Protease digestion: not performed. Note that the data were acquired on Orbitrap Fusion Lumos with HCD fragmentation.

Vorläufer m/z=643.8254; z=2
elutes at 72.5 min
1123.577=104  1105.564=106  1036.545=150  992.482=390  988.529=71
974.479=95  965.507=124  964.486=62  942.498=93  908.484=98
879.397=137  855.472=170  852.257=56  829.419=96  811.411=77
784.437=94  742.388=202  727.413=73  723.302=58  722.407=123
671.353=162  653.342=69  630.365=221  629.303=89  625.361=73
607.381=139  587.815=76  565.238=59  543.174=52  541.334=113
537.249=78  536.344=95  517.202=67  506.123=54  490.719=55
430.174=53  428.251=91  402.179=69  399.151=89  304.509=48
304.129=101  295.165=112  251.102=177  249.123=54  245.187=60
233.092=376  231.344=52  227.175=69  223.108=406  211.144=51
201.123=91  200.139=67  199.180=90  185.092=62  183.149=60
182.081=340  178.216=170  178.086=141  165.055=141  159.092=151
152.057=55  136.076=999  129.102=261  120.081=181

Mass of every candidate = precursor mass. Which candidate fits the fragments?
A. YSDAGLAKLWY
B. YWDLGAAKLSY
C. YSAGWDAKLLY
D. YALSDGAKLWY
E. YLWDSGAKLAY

YSAGWDAKLLY, choice C.

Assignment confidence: 99%
Peak identities: 136.076 (Imm-Y), 159.092 (Imm-W), 182.081 (y1), 199.180 (internal LL-CO), 200.139 (internal AK), 223.108 (a2), 227.175 (internal LL), 233.092 (b2-H2O), 251.102 (b2), 295.165 (y2), 304.129 (b3-H2O), 402.179 (internal SAGW), 428.251 (internal DAKL), 430.174 (internal AGWD), 536.344 (y4), 537.249 (a5), 565.238 (b5), 607.381 (y5), 722.407 (y6), 879.397 (b8), 908.484 (y7), 964.486 (a9), 965.507 (y8), 974.479 (b9-H2O), 992.482 (b9), 1036.545 (y9), 1105.564 (b10), 1123.577 (y10)